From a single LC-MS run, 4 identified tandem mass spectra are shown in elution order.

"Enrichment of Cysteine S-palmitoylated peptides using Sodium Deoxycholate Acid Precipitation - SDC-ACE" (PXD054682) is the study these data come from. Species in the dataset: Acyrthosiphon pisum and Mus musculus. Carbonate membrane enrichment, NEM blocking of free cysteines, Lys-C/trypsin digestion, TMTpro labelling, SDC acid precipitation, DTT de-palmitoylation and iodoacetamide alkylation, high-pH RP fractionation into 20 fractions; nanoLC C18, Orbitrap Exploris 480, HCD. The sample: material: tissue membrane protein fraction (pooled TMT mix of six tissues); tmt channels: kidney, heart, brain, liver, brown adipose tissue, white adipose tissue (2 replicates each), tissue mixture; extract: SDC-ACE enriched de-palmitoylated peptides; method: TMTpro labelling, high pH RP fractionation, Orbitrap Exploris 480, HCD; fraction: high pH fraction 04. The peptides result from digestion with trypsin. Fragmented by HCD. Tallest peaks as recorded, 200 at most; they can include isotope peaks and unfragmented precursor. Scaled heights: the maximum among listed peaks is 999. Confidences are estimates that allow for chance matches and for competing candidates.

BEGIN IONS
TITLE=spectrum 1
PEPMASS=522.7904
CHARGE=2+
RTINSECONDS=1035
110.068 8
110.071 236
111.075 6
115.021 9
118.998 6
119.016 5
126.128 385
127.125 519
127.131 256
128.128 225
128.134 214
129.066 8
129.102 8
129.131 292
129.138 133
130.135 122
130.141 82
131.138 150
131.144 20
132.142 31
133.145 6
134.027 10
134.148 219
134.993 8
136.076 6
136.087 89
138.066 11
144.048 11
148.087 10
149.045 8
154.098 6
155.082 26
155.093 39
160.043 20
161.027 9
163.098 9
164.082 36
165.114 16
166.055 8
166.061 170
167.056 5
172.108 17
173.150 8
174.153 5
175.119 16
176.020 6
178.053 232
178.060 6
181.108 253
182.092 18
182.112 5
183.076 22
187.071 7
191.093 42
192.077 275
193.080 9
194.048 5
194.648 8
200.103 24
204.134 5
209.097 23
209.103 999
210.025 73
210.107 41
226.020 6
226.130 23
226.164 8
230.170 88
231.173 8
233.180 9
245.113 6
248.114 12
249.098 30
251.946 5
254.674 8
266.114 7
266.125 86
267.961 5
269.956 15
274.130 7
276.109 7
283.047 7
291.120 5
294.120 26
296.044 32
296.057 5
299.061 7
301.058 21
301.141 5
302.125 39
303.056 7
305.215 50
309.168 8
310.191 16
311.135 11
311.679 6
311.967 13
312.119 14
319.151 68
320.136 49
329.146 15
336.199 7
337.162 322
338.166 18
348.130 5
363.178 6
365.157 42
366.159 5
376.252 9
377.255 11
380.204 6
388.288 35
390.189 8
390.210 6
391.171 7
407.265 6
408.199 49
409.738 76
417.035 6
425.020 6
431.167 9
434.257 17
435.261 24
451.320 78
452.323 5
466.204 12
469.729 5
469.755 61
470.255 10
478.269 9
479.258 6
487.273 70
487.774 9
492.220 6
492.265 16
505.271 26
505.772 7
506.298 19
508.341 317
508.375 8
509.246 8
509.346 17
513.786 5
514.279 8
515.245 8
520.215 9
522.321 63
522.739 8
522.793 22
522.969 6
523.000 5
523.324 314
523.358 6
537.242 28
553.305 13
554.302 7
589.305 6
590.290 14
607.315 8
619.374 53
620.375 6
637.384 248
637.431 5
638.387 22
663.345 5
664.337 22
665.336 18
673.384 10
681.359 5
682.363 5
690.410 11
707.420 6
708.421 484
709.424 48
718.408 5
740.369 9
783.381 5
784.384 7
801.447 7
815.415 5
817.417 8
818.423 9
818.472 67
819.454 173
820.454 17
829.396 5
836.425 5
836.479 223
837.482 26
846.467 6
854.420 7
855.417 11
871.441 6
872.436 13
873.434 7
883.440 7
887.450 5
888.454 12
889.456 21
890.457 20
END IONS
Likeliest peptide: AHQAEGK[TMTpro], confident
Mods: a TMTpro tag on K7; Error: -2.1 ppm; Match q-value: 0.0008; Taxon: Mus musculus; Observed mass: 1043.566 Da
Assigned peaks: 110.07 = imm(H), 111.08 = imm(H) isotope, 126.13 = reporter, 127.13 = reporter, 127.13 = reporter, 128.13 = reporter, 128.13 = reporter, 129.13 = reporter, 129.14 = reporter, 130.14 = reporter, 130.14 = reporter, 131.14 = reporter, 131.14 = reporter, 132.14 = reporter, 133.15 = reporter, 134.15 = reporter, 172.11 = int(QA-CO), 181.11 = a2, 182.11 = a2 isotope, 187.07 = int(EG), 191.09 = b2-H2O, 200.10 = int(QA), 209.10 = b2, 210.11 = b2 isotope, 266.13 = int(HQ), 305.22 = intact tag, 309.17 = a3, 311.14 = int(QAE-H2O), 319.15 = b3-H2O, 320.14 = b3-NH3, 329.15 = int(QAE), 337.16 = b3, 338.17 = b3 isotope, 380.20 = a4, 390.19 = b4-H2O, 391.17 = b4-NH3, 408.20 = b4, 409.74 = y5-H2O++, 451.32 = y1, 452.32 = y1 isotope, 466.20 = int(HQAE), 478.27 = y6-H2O++, 487.27 = y6++, 487.77 = y6++ isotope, 508.34 = y2, 509.25 = a5, 509.35 = y2 isotope, 513.79 = p-H2O++, 514.28 = p-NH3++, 520.22 = b5-NH3, 522.79 = p++, 537.24 = b5, 619.37 = y3-H2O, 620.38 = y3-H2O isotope, 637.38 = y3, 638.39 = y3 isotope, 690.41 = y4-H2O, 708.42 = y4, 709.42 = y4 isotope, 818.47 = y5-H2O, 819.45 = y5-NH3, 820.45 = y5-NH3 isotope, 836.48 = y5, 837.48 = y5 isotope

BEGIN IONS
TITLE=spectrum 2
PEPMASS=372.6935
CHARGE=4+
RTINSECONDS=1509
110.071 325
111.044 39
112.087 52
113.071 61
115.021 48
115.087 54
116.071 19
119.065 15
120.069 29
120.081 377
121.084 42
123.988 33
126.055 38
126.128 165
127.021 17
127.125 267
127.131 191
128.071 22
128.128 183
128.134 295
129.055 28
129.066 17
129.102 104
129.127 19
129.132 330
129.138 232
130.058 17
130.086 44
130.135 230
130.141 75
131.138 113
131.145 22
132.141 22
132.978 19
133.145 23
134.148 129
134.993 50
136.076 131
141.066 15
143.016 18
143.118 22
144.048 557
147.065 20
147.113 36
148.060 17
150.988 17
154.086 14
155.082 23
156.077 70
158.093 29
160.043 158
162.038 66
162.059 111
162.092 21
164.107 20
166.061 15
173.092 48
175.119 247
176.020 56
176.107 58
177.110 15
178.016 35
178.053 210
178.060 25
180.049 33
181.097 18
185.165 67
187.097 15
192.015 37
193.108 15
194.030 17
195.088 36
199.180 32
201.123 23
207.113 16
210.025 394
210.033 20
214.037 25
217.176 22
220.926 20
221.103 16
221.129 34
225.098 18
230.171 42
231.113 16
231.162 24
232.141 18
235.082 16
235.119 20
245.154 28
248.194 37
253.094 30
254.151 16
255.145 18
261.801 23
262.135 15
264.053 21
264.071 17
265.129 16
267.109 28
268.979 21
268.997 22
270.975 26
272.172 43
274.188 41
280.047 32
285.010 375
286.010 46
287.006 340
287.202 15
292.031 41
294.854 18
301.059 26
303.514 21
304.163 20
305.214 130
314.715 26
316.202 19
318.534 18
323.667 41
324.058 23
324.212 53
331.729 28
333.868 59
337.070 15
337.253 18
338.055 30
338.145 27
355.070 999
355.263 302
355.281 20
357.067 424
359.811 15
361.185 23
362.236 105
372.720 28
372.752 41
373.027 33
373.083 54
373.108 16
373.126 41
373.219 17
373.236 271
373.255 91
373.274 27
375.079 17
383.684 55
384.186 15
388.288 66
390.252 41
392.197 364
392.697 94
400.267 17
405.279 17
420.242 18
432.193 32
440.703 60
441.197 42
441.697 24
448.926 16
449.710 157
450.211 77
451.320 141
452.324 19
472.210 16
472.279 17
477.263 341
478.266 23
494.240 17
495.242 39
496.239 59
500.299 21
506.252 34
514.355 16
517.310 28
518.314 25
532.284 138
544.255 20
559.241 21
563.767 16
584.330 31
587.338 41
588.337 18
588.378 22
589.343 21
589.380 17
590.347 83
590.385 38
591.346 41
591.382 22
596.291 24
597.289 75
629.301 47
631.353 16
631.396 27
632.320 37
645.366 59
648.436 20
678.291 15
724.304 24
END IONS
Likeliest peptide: [TMTpro]-GDIN[Deamidated]HERGER, confident
Mods: a TMTpro tag on the N-terminus and deamidation on N4; Error: -0.0 ppm; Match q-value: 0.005; Taxon: Mus musculus; Observed mass: 1486.745 Da
Assigned peaks: 110.07 = imm(H), 112.09 = imm(R-NH3), 126.13 = reporter, 127.13 = reporter, 127.13 = reporter, 128.13 = reporter, 128.13 = reporter, 129.13 = reporter, 129.13 = reporter, 129.14 = reporter, 130.14 = reporter, 130.14 = reporter, 131.14 = reporter, 131.15 = reporter, 132.14 = reporter, 133.15 = reporter, 134.15 = reporter, 158.09 = y1-NH3, 175.12 = y1, 181.10 = y3++, 261.80 = y6+++, 262.14 = y6+++ isotope, 304.16 = y2, 305.21 = intact tag, 323.67 = y5++, 361.19 = y3, 362.24 = b1, 383.68 = y6-NH3++, 384.19 = y6-NH3++ isotope, 392.20 = y6++, 392.70 = y6++ isotope, 440.70 = y7-H2O++, 441.20 = y7-NH3++, 441.70 = y7-NH3++ isotope, 449.71 = y7++, 450.21 = y7++ isotope, 477.26 = b2, 478.27 = b2 isotope, 506.25 = y8++, 563.77 = y9++, 590.35 = b3, 591.35 = b3 isotope, 629.30 = y5-NH3

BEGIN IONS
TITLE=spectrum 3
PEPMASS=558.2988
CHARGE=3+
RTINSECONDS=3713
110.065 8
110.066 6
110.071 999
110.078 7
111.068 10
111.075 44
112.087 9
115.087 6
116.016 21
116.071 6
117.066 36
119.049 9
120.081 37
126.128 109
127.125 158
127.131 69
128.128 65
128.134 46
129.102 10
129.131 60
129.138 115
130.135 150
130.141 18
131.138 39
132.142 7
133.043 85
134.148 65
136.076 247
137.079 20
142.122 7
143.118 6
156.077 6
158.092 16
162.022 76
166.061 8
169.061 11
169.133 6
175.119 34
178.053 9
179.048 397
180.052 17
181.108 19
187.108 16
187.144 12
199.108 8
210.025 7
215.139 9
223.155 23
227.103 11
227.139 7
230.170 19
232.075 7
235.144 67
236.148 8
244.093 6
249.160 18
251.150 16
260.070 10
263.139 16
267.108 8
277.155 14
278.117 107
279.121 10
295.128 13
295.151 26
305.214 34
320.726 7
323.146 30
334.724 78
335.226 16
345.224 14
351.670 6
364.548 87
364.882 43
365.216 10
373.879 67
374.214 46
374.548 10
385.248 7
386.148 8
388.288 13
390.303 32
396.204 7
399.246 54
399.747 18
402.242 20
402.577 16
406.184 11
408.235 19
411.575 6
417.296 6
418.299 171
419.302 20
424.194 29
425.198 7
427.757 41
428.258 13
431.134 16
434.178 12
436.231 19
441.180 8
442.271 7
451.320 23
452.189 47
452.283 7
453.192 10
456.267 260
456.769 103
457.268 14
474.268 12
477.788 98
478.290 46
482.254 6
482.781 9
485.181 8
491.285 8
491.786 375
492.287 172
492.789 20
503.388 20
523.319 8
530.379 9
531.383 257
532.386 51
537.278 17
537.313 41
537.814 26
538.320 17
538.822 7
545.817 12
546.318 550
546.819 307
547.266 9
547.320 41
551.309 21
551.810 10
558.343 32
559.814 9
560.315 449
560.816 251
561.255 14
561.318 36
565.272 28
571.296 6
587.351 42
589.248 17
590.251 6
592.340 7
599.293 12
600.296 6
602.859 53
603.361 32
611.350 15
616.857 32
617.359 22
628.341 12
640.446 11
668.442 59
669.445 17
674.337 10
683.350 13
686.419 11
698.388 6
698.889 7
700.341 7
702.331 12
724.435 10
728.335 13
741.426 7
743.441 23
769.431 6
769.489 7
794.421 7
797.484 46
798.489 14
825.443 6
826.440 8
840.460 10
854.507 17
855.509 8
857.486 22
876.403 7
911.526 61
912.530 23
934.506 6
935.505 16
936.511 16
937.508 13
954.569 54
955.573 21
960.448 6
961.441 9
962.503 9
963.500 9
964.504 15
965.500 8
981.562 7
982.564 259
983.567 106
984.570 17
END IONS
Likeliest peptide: [TMTpro]-LIHEGGAHIYVC[Carbamidomethyl], confident
Mods: a TMTpro tag on the N-terminus and carbamidomethylation on C12; Error: +1.1 ppm; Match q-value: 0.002; Taxon: Mus musculus; Observed mass: 1671.875 Da
Assigned peaks: 110.07 = imm(H), 111.08 = imm(H) isotope, 126.13 = reporter, 127.13 = reporter, 127.13 = reporter, 128.13 = reporter, 128.13 = reporter, 129.13 = reporter, 129.14 = reporter, 130.14 = reporter, 130.14 = reporter, 131.14 = reporter, 132.14 = reporter, 133.04 = imm(C(cam)), 134.15 = reporter, 136.08 = imm(Y), 137.08 = imm(Y) isotope, 179.05 = y1, 180.05 = y1 isotope, 223.16 = int(IH-CO), 235.14 = int(YV-CO), 236.15 = int(YV-CO) isotope, 244.09 = int(EGG), 249.16 = int(IY-CO), 251.15 = int(IH), 263.14 = int(YV), 267.11 = int(HE), 277.16 = int(IY), 278.12 = y2, 279.12 = y2 isotope, 305.21 = intact tag, 323.15 = int(GGAH), 334.72 = b3++, 335.23 = b3++ isotope, 390.30 = a1, 399.25 = b4++, 399.75 = b4++ isotope, 418.30 = b1, 419.30 = b1 isotope, 427.76 = b5++, 428.26 = b5++ isotope, 441.18 = y3, 456.27 = b6++, 456.77 = b6++ isotope, 457.27 = b6++ 2nd isotope, 482.78 = b7-H2O++, 491.79 = b7++, 492.29 = b7++ isotope, 492.79 = b7++ 2nd isotope, 503.39 = a2, 531.38 = b2, 532.39 = b2 isotope, 551.31 = b8-H2O++, 551.81 = b8-H2O++ isotope, 560.32 = b8++, 560.82 = b8++ isotope, 561.32 = b8++ 2nd isotope, 616.86 = b9++, 617.36 = b9++ isotope, 640.45 = a3, 668.44 = b3, 669.45 = b3 isotope, 698.39 = b10++, 698.89 = b10++ isotope, 769.49 = a4, 797.48 = b4, 798.49 = b4 isotope, 854.51 = b5, 855.51 = b5 isotope, 876.40 = y8, 911.53 = b6, 912.53 = b6 isotope, 954.57 = a7, 955.57 = a7 isotope, 982.56 = b7, 983.57 = b7 isotope, 984.57 = b7 2nd isotope

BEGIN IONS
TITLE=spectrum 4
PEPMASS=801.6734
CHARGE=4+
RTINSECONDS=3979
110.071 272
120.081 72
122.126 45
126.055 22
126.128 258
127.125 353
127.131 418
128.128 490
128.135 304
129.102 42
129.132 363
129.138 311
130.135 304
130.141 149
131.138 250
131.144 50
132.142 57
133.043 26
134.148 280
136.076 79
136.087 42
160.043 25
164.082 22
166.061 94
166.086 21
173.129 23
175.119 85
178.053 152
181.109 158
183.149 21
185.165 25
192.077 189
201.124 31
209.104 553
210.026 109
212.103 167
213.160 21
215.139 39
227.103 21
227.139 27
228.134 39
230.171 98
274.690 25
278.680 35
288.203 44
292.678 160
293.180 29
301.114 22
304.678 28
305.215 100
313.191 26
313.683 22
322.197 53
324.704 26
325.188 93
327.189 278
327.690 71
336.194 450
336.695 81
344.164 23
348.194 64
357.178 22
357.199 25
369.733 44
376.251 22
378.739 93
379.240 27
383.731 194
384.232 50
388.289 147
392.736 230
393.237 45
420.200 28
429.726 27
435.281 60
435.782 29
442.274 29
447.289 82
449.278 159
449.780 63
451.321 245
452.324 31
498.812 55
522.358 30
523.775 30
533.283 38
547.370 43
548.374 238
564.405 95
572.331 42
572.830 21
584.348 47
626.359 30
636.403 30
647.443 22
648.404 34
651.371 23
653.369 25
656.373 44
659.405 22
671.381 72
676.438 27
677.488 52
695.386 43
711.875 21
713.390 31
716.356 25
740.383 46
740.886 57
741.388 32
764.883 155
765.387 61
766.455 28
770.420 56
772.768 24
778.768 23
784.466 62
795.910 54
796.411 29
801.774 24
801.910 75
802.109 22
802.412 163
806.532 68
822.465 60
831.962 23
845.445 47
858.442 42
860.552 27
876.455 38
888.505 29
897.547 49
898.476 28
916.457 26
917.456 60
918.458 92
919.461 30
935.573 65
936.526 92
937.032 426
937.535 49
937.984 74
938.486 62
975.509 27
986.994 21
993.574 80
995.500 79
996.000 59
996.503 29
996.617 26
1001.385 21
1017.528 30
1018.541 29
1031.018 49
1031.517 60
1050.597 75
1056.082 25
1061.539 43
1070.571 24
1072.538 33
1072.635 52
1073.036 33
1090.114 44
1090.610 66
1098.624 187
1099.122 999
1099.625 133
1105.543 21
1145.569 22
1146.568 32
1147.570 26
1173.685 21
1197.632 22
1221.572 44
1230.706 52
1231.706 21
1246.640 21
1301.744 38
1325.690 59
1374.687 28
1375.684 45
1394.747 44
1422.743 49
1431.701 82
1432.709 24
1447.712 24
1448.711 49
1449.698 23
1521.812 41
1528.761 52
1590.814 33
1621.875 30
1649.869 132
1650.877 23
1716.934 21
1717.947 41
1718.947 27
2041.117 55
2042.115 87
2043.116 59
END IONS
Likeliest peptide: [TMTpro]-AAHSIIVM[Oxidation]AN[Deamidated]GQVC[Carbamidomethyl]EAGTHEELLK[TMTpro], probable
Mods: a TMTpro tag on the N-terminus, oxidation on M8, deamidation on N10, carbamidomethylation on C14 and a TMTpro tag on K24; Error: +1.0 ppm; Taxon: Mus musculus; Observed mass: 3202.664 Da
Assigned peaks: 110.07 = imm(H), 126.13 = reporter, 127.13 = reporter, 127.13 = reporter, 128.13 = reporter, 128.14 = reporter, 129.13 = reporter, 129.14 = reporter, 130.14 = reporter, 130.14 = reporter, 131.14 = reporter, 131.14 = reporter, 132.14 = reporter, 133.04 = imm(C(cam)), 134.15 = reporter, 292.68 = b3++, 293.18 = b3++ isotope, 301.11 = int(N[Deamidated]GQ), 305.22 = intact tag, 327.19 = b4-H2O++, 327.69 = b4-H2O++ isotope, 336.19 = b4++, 336.70 = b4++ isotope, 376.25 = b1, 383.73 = b5-H2O++, 384.23 = b5-H2O++ isotope, 392.74 = b5++, 393.24 = b5++ isotope, 447.29 = b2, 449.28 = b6++, 449.78 = b6++ isotope, 451.32 = y1, 452.32 = y1 isotope, 498.81 = b7++, 564.41 = y2, 572.33 = b8++, 572.83 = b8++ isotope, 584.35 = b3, 651.37 = y9++, 653.37 = b4-H2O, 671.38 = b4, 677.49 = y3, 766.46 = b5-H2O, 784.47 = b5, 795.91 = y11++, 796.41 = y11++ isotope, 806.53 = y4, 845.45 = y12++, 897.55 = b6, 918.46 = b23+++, 935.57 = y5, 937.98 = y14++, 938.49 = y14++ isotope, 986.99 = y15-NH3++, 995.50 = y15++, 996.00 = y15++ isotope, 996.50 = y15++ 2nd isotope, 996.62 = b7, 1031.02 = y16++, 1031.52 = y16++ isotope, 1072.64 = y6, 1173.69 = y7, 1230.71 = y8, 1231.71 = y8 isotope, 1301.74 = y9, 1590.81 = y11